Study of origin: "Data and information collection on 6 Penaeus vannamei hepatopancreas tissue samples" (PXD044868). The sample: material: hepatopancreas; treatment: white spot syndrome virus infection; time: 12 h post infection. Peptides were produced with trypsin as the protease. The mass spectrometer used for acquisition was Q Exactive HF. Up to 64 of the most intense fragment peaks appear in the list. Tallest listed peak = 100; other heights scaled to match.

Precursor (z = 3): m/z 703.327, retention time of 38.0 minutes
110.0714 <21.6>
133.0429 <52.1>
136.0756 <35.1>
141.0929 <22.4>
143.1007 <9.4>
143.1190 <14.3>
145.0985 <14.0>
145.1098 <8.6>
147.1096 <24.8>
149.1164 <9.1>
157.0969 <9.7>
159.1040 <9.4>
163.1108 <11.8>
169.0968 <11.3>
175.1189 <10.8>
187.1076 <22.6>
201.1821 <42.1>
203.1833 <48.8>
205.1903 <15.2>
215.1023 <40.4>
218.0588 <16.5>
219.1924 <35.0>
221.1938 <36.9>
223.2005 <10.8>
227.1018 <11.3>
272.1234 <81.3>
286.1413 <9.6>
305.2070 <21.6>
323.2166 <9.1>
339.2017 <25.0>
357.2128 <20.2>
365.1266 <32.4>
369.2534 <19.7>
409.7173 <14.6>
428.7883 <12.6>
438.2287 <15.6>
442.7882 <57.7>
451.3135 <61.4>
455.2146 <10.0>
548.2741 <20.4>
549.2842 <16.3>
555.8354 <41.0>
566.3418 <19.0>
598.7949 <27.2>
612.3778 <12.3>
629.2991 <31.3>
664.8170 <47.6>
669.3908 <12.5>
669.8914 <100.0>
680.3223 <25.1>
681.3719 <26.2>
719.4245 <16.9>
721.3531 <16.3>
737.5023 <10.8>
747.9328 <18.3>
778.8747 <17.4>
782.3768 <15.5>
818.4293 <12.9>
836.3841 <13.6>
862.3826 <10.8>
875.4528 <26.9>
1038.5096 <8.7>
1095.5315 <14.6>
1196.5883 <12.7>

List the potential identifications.
VDGLC[Carbamidomethyl]GFYTGYGHDDK[iTRAQ8plex]
Probability correct: 99%

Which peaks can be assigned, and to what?
110.0714 [immonium H] | 133.0429 [immonium C(cam)] | 136.0756 [immonium Y] | 187.1076 [a2] | 215.1023 [b2] | 272.1234 [b3] | 286.1413 [int(DGL)] | 365.1266 [int(C[Carbamidomethyl]GF)] | 409.7173 [y4^2] | 438.2287 [y5^2] | 451.3135 [y1] | 548.2741 [y7^2] | 566.3418 [y2] | 598.7949 [y8^2] | 680.3223 [y9^2] | 681.3719 [y3] | 782.3768 [y11^2] | 818.4293 [y4] | 862.3826 [y12^2] | 875.4528 [y5] | 1038.5096 [y6] | 1095.5315 [y7] | 1196.5883 [y8]

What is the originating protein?
Putative hemocytin (C7M84_019118, A0A3R7P7D5), residues 2354 to 2369.

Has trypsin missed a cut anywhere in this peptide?
No missed sites.

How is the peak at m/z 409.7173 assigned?
For m/z 409.7173, the assignment is y4^2: the last 4 residues (HDDK), charge 2+.

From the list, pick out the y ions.
y1, y2, y3, y4, y5, y6, y7, y8, y9, y11 and y12.